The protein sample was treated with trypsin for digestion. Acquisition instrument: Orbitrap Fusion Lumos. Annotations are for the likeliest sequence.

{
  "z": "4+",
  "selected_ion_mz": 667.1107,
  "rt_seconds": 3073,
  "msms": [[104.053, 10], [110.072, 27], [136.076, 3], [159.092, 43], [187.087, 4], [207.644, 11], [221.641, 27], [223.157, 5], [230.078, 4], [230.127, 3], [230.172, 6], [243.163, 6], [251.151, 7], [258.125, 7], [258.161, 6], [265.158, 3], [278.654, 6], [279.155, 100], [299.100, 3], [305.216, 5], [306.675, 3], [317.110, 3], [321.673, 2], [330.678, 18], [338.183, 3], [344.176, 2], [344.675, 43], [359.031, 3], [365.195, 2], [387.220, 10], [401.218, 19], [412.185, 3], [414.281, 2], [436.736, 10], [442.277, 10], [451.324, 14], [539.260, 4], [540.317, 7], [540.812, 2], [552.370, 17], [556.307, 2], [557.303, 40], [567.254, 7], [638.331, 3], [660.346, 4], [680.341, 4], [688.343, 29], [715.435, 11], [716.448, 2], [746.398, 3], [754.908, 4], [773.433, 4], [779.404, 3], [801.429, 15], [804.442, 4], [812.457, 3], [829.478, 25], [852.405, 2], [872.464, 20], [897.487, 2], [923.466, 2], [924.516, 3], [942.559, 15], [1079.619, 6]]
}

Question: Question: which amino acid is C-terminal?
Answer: Lysine (K)

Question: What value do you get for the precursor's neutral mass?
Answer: 2664.414 Da, i.e. (m/z − 1.00728) × 4.

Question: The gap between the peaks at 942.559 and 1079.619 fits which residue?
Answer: The gap comes to 137.060. The residue that fits is histidine (H), residue mass 137.059.

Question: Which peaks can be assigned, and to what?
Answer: 451.324 (y_1); 552.370 (y_2); 715.435 (y_3); 829.478 (y_4); 942.559 (y_5); 1079.619 (y_6); 540.317 (y_6^2); 754.908 (y_10^2); 804.442 (y_11^2); 897.487 (y_12^2); 442.277 (b_1); 221.641 (b_1^2); 557.303 (b_2); 279.155 (b_2^2); 688.343 (b_3); 344.675 (b_3^2); 801.429 (b_4); 401.218 (b_4^2); 872.464 (b_5); 436.736 (b_5^2); 812.457 (y_4-NH3); 746.398 (y_10-NH3^2); 414.281 (a_1); 660.346 (a_3); 773.433 (a_4); 223.157 (internal-LH-CO); 230.078 (internal-ND); 251.151 (internal-LH); 258.125 (internal-AW); 299.100 (internal-NDS-H2O); 317.110 (internal-NDS); 338.183 (internal-SLH); 365.195 (internal-HLN); 104.053 (immonium M); 110.072 (immonium H); 136.076 (immonium Y); 159.092 (immonium W); 305.216 (whole tag)

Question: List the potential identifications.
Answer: (tmtpro)-HDMLAWVNDSLHLNYTK(tmtpro), almost certain

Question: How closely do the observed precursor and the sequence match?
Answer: Error in ppm: +5.9 (calculated m/z 667.1068).

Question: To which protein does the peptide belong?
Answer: Microtubule-associated protein RP/EB family member 3 (Mapre3, Q6PER3), residues 18 to 34.

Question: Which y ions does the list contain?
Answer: y1, y2, y3, y4, y5, y6, y10, y11 and y12.

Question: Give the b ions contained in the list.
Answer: b1, b2, b3, b4 and b5.